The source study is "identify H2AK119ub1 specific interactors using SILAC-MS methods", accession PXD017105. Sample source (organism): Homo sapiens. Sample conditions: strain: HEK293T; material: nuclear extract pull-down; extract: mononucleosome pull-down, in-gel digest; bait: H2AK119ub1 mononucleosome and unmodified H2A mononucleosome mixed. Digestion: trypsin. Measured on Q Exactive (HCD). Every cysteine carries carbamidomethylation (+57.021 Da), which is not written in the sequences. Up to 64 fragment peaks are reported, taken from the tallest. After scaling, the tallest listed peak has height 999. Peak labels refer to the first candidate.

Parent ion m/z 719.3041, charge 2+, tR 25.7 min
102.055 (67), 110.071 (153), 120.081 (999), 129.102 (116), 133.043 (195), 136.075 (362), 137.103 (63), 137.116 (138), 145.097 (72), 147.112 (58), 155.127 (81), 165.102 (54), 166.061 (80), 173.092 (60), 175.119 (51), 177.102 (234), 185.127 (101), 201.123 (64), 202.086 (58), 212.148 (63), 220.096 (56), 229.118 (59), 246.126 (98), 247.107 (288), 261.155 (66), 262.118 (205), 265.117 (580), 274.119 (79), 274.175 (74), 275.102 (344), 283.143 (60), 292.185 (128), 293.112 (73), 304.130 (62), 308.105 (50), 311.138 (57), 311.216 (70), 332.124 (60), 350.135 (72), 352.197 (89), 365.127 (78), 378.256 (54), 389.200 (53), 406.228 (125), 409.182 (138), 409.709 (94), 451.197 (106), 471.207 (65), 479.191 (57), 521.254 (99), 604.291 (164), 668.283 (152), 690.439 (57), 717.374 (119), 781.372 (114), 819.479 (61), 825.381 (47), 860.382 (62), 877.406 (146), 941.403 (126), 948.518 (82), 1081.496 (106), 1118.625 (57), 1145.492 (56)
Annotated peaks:
- y1 +K[+8.0142], 155.127
- y2 +H, 292.185
- y3 +N, 406.228
- y4 +D, 521.254
- y5 +M[+15.9949], 668.283
- y6 +I, 781.372
- y7 +C, 941.403
- y7²⁺, 471.207
- y9 +GF, 1145.492
- b2 +EY, 293.112
- b3 +G, 350.135
- y1-H2O, 137.116
- y2-H2O, 274.175
- y3-NH3, 389.200
- y5-CH4SO, 604.291
- y6-CH4SO, 717.374
- y7-CH4SO, 877.406
- y9-CH4SO, 1081.496
- b2-H2O, 275.102
- b3-H2O, 332.124
- b4-H2O, 479.191
- a1, 102.055
- a2, 265.117
- int(CI-CO), 246.126
- int(CI), 274.119
- int(FC), 308.105
- int(GFC), 365.127
- imm(H), 110.071
- imm(F), 120.081
- imm(C(cam)), 133.043
- imm(Y), 136.075
Suggested sequence: EYGFCIM[+15.9949]DNHK[+8.0142] - 99%
Modified residues: oxidation on M7 and a heavy SILAC label on K11 | Calculated mass: 1436.5944 Da | Precursor error: -0.5 ppm | Share of listed intensity explained: 64% | Bond coverage: 9 of 10 | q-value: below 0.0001 | Source protein: DNA topoisomerase 1 (TOP1, P11387) | Taxon: Homo sapiens | Residues the ladder does not order: E1-Y2